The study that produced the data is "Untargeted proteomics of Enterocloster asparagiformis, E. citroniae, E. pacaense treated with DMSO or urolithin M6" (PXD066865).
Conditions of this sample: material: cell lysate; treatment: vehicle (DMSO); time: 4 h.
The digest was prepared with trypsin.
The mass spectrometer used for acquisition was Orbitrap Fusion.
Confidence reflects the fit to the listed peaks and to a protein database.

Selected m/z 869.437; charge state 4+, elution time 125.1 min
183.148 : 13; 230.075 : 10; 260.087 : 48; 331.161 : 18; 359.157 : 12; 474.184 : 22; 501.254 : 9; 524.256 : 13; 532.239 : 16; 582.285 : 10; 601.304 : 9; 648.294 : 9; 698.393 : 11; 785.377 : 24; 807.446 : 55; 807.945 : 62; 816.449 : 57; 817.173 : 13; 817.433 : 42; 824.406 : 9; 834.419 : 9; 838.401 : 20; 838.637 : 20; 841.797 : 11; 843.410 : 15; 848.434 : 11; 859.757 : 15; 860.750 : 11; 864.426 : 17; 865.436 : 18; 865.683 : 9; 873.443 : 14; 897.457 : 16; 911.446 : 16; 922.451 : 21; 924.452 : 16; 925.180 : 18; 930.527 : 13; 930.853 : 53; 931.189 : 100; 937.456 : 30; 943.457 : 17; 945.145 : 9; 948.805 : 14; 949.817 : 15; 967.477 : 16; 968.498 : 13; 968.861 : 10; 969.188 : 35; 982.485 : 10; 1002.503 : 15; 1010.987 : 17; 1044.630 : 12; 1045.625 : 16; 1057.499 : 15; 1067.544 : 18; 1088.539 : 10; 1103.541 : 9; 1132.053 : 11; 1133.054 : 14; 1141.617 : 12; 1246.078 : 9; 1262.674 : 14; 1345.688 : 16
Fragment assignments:
mz,ion
532.239,y6
785.377,y9 +PGV
864.426,b8
501.254,b9++ +H
601.304,b11++ +IS
582.285,b18+++
937.456,b19++ +E
1010.987,b20++ +F
1067.544,b21++ +L
1132.053,b22++ +E
859.757,b25+++ +GKE
1345.688,b26++ +L
897.457,b26+++
948.805,b28+++ +PG
865.436,b8 isotope
Match: LGFADKMTHISTGGGASLEFLEGKELPGVAAADNA
Match probability: 0.90
Also possible: none
Mods: none
Elemental formula: C152H240N40O51S
Calculated monoisotopic mass: 3473.7137 Da
Matched intensity: 19%
Cleavages seen: 12 of 34
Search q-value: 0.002
Organism: [Clostridium] asparagiforme